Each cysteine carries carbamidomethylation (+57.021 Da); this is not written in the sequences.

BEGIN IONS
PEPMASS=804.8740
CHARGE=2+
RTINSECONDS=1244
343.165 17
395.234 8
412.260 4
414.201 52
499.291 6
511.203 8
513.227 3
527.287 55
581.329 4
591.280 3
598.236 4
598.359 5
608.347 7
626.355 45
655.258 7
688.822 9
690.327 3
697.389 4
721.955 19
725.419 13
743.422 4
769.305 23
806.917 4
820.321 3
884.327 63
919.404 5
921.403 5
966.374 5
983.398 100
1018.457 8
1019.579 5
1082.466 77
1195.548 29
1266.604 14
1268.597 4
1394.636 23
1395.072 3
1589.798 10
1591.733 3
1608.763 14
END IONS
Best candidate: DVQALVVDNGSGM[Oxidation]CK
Probability: 99%
Alternatives: none
Modifications: oxidation on M13; Precursor error: +3.2 ppm; Explained intensity: 84%; Backbone bonds with an ion: 10 of 14; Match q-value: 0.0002; Neutral mass: 1607.733 Da; Specificity: one end was not made by the enzyme
Identified fragments: b(3) = 343.165 | int(VQAL) = 412.260 | b(4) = 414.201 | a(5) = 499.291 | y(4) = 511.203 | b(5) = 527.287 | y(5) = 598.236 | a(6) = 598.359 | b(6)-H2O = 608.347 | b(6) = 626.355 | y(6) = 655.258 | y(13)-H2O(2+) = 688.822 | b(7) = 725.419 | y(7) = 769.305 | y(8) = 884.327 | y(9)-CH4SO = 919.404 | y(9)-NH3 = 966.374 | y(9) = 983.398 | y(10) = 1082.466 | y(11) = 1195.548 | y(12) = 1266.604 | y(13) = 1394.636

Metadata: The sample was prepared from Phytophthora nicotianae. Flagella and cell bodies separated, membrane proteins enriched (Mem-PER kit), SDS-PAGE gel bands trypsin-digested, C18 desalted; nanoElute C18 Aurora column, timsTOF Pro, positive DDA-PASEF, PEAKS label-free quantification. The sample: material: zoospore flagella membrane fraction; time: zoospore stage; medium: V8 liquid medium, then 2% water agar for 7 days, zoospores released in water; extract: membrane-enriched (Mem-PER), SDS-PAGE gel band in-gel tryptic digest. The digesting enzyme was trypsin. The data come from timsTOF Pro.